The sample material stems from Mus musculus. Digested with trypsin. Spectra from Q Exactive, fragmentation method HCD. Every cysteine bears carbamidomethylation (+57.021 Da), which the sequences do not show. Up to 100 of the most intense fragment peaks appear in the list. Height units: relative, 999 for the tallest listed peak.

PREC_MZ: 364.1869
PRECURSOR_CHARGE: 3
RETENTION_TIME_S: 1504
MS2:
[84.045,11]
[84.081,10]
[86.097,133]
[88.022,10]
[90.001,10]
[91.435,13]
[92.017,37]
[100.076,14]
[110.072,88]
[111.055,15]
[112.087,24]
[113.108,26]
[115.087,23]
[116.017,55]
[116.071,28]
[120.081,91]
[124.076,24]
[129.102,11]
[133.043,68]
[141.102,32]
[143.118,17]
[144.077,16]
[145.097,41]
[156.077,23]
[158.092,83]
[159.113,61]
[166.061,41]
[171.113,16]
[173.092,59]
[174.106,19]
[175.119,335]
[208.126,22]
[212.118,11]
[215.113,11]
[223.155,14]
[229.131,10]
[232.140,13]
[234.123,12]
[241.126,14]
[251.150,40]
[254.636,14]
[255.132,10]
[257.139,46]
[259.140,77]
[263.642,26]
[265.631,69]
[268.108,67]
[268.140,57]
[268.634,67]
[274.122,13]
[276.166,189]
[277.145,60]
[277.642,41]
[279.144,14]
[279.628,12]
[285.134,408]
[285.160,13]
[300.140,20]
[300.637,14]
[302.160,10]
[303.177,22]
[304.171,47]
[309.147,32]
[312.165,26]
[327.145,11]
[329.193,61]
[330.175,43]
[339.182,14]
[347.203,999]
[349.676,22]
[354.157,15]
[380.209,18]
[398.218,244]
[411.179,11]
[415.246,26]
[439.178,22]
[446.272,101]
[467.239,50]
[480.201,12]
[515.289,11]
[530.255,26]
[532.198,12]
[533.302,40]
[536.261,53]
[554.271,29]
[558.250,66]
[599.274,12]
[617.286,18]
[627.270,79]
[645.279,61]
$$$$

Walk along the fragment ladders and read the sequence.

The precursor appears at m/z 364.1869 with charge 3+; its neutral mass is 1089.539 Da.

y series, reading in from the C-terminus, initial value water plus a proton (19.018):
y1 175.119: +156.101 = R
y2 276.166: +101.047 = T
y3 347.203: +71.037 = A
y4 446.272: +99.069 = V
y5 533.302: +87.030 = S
Gap between the last y ion and the whole peptide (MH+): 557.24 = unidentified residues

Reading the b ions from the N-terminus, with a proton (1.007) as the start:
b2 285.134: +284.127 = a gap that may be F + H (this step gives no order)
b3 398.218: +113.084 = L/I
b4 558.250: +160.032 = C(+57.02)
b5 645.279: +87.029 = S

Sequence with mass gaps: {284.127}LCSVATR. L = Leu or Ile.

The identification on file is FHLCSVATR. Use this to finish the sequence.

The gap of 284.127 is FH, calculated 284.127.
The peptide's calculated mass is 1089.539 Da.

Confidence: 0.99
Identified fragments: y1 at 175.119 | y2 at 276.166 | y3 at 347.203 | y3++ at 174.106 | y4 at 446.272 | y5 at 533.302 | b2 at 285.134 | b3 at 398.218 | b4 at 558.250 | b4++ at 279.628 | b5 at 645.279 | y1-NH3 at 158.092 | y2-NH3 at 259.140 | y3-H2O at 329.193 | y3-NH3 at 330.175 | y5-H2O at 515.289 | b3-H2O at 380.209 | b5-H2O at 627.270 | a2 at 257.139 | a4 at 530.255 | a5 at 617.286 | int(VA-CO) at 143.118 | int(AT-CO) at 145.097 | int(VA) at 171.113 | int(AT) at 173.092 | int(HL-CO) at 223.155 | int(HL) at 251.150 | int(LC) at 274.122 | int(HLC) at 411.179 | immonium L/I at 86.097 | immonium H at 110.072 | immonium R-NH3 at 112.087 | immonium F at 120.081 | immonium C(cam) at 133.043